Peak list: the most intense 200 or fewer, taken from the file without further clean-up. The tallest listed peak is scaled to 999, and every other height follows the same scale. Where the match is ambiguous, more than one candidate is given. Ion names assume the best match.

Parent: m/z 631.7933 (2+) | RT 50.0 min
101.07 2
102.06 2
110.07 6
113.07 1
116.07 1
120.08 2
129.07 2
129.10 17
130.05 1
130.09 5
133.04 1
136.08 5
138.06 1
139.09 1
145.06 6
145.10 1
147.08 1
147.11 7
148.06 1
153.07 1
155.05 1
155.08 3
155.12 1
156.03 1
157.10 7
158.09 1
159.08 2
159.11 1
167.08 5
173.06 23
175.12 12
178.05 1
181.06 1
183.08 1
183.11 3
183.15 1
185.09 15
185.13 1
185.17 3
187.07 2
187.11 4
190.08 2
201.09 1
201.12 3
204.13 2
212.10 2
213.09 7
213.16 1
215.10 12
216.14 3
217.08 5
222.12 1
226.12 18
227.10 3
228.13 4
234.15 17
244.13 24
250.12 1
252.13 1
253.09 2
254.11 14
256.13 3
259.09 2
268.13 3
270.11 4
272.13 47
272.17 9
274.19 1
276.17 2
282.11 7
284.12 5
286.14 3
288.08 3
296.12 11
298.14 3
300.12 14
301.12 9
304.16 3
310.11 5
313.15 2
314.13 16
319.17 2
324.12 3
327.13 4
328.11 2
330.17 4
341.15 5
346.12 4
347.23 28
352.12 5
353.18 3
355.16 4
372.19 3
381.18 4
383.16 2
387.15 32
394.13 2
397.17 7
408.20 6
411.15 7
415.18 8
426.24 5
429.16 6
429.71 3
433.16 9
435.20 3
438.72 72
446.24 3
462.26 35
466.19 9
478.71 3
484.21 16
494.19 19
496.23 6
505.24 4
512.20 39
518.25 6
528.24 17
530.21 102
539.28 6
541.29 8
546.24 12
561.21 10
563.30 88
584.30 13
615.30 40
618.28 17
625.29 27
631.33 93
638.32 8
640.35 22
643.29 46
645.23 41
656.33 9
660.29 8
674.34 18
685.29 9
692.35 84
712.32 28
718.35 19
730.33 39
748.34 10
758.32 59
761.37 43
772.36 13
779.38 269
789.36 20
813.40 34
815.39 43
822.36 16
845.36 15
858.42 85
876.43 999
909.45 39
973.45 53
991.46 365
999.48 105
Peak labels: y1 +K at 147.11; y2 +S at 234.15; y3 +L at 347.23; y4 +D at 462.26; y5 +T at 563.30; y6 +E at 692.35; y7 +S at 779.38; y8 +P at 876.43; y8++ at 438.72; y9 +D at 991.46; y9++ at 496.23; b2 +DG at 173.06; b3 +V at 272.13; b4 +D at 387.15; b5 +P at 484.21; y1-H2O at 129.10; y1-NH3 at 130.09; y2-H2O at 216.14; y6-H2O at 674.34; y7-H2O at 761.37; y8-H2O at 858.42; y8-H2O++ at 429.71; y9-H2O at 973.45; b2-H2O at 155.05; b3-H2O at 254.11; b5-H2O at 466.19; a2 at 145.06; a3 at 244.13; int GV at 157.10; int PS-H2O at 167.08; int LS-H2O at 183.11; int PS at 185.09; int VD-CO at 187.11; int LS at 201.12; int DP at 213.09; int VD at 215.10; int SE at 217.08; int DPS-H2O at 282.11; int PSE-H2O at 296.12; int DPS at 300.12; int PSE at 314.13; int ETD-H2O at 328.11; int TDL at 330.17; int ETD at 346.12; int PSET at 415.18; int DPSE at 429.16; int SETD at 433.16; int PSETD at 530.21; int PSETDL at 643.29; imm(E) at 102.06
Match: DGVDPSETDLSK - near certain
Modifications: none
Formula: C51H83N13O24
Calculated mass: 1261.5674 Da
Precursor error: +3.7 ppm
Explained intensity: 71%

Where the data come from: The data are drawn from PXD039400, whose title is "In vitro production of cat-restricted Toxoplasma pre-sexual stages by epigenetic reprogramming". Species in the dataset: Homo sapiens and Toxoplasma gondii RH. Sample details: strain: RH AP2XII-1 mAID / AP2XI-2 mAID; material: infected human foreskin fibroblast cells; genotype: AP2XII-1 and AP2XI-2 conditional double knockdown (auxin-inducible degron); treatment: indole-3-acetic acid (AP2 depletion); time: 48 h; medium: DMEM with 10% fetal bovine serum. The digest was prepared with trypsin. Instrument used: Q Exactive HF.